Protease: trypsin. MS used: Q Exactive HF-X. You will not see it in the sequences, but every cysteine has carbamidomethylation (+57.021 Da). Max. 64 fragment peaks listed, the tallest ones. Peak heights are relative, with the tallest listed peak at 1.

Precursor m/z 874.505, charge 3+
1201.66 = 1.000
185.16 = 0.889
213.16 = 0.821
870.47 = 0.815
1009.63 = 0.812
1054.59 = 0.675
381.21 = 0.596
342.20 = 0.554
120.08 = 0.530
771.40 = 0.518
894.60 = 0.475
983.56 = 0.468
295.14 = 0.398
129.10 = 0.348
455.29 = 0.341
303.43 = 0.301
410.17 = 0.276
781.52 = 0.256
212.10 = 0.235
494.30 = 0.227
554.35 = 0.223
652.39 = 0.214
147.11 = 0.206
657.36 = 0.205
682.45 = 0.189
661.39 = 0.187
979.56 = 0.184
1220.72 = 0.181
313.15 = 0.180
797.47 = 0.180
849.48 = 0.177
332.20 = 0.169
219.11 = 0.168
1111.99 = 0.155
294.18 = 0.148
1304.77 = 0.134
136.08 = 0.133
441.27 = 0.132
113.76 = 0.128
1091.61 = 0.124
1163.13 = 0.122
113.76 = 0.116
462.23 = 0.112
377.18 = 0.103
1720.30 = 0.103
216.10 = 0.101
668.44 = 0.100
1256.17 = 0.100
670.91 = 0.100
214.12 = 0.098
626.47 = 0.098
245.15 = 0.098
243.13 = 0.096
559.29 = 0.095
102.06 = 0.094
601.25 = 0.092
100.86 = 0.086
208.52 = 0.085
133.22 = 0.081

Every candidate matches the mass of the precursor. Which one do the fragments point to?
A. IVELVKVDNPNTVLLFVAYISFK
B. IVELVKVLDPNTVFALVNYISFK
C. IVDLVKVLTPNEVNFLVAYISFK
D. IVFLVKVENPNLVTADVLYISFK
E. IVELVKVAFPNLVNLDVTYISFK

B
Per candidate, the matched b and y ions number 11 for A, 20 for B, 10 for C, 6 for D and 11 for E.

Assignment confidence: secure, 99%
Peak identities: 102.06 is imm(E), 120.08 is imm(F), 129.10 is y1-H2O, 136.08 is imm(Y), 147.11 is y1, 185.16 is a2, 212.10 is int PN, 213.16 is b2, 214.12 is int VN, 216.10 is int NT, 219.11 is int FA, 243.13 is int EL, 294.18 is y2, 295.14 is int PNT-H2O, 313.15 is int PNT, 332.20 is int FAL, 342.20 is b3, 377.18 is int VNY, 381.21 is y3, 441.27 is int VELV, 455.29 is b4, 462.23 is int NTVF, 494.30 is y4, 554.35 is b5, 559.29 is int PNTVF, 652.39 is b12-H2O++, 657.36 is y5, 661.39 is b12++, 682.45 is b6, 771.40 is y6, 781.52 is b7, 870.47 is y7, 894.60 is b8, 983.56 is y8, 1009.63 is b9, 1054.59 is y9, 1201.66 is y10, 1220.72 is b11